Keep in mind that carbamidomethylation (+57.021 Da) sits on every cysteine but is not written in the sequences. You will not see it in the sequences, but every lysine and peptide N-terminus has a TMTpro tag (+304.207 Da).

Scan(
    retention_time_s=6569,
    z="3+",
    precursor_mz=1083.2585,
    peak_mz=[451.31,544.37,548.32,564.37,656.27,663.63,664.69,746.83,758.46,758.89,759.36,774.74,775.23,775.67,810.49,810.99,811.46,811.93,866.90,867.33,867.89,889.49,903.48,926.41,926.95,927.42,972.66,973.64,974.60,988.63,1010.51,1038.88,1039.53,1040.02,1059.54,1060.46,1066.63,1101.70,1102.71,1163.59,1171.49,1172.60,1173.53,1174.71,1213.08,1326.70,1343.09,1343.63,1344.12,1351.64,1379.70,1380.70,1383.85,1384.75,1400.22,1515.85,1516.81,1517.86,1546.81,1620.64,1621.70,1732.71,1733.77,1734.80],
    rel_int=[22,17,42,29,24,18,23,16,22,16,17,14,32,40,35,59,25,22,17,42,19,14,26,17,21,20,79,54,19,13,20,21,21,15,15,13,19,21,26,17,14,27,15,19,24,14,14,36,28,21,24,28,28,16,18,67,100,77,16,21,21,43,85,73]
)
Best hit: DGSFDLACSAYGALPFVAEPVLVLK
ID confidence: probable, 90%
Other contenders: nothing close
Precursor mass error: +1.3 ppm
Intensity explained: 30%
Source protein: SAM-dependent methyltransferase (KY5_1953, A0A291Q5F5)
Annotation:
972.66,y6
1515.85,y11
973.64,y6 iso1
1732.71,b14
867.33,b14^2+
810.49,b13^2+
775.23,b12^2+
564.37,y2
1172.60,y8
451.31,y1
758.46,y4-H2O or y11^2+
1039.53,y17^2+
1101.70,y7
1010.51,b7
1173.53,y8 iso1
1343.09,b23^2+ or y22^2+

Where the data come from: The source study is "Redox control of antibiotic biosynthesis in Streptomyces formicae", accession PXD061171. Sample species: Streptomyces formicae. Experimental condition: material: whole-cell biomass; medium: SFM agar; time: 5 days growth. The digestion used trypsin. Mass spectrometer: Orbitrap Eclipse. Fragmentation method: CID. The fragment scans are low resolution (about ±0.5 m/z).